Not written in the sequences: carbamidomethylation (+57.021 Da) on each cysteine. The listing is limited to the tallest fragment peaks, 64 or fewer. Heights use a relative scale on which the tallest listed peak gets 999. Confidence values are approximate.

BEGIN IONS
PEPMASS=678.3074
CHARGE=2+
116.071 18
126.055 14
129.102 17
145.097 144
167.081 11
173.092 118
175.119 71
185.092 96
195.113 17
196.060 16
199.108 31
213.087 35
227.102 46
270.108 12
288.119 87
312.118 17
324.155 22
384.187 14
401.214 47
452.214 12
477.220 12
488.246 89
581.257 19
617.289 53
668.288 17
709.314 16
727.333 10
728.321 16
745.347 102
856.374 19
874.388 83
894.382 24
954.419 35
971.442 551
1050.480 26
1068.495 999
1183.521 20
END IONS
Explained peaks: y9 = 1068.495, y8 = 971.442, a2 = 145.097, b2 = 173.092, y6 = 745.347, internal SP = 185.092, y4 = 488.246, b3 = 288.119, y7 = 874.388, y1 = 175.119, y5 = 617.289, y3 = 401.214, internal PE = 227.102, y8-NH3 = 954.419, internal DP = 213.087, internal PE-CO = 199.108, y9-H2O = 1050.480, internal PPE = 324.155, y10 = 1183.521, internal PPEQE = 581.257, y7-H2O = 856.374, internal PP = 195.113, internal PPEQES = 668.288, y6-NH3 = 728.321, y3-NH3 = 384.187, y8-H2O++ = 477.220, b3-H2O = 270.108, internal PPEQ = 452.214, internal SP-H2O = 167.081, y6-H2O = 727.333
Candidate sequences:
- TADPPEQESPER (prob. 99%)
Mass error: +0.1 ppm
Bond coverage: 9 of 11
Observed mass: 1354.600 Da

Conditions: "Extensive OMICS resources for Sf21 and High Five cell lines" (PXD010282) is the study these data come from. Organisms in this study: Spodoptera frugiperda and Trichoplusia ni. Sample conditions: strain: Sf21; material: cells; extract: tryptic peptides, high pH reversed-phase prefractionated; method: MaxQuant Andromeda peak list, HCD FTMS. Protease: trypsin. Where isotope peaks gave a fragment's charge, it was converted to its singly charged m/z.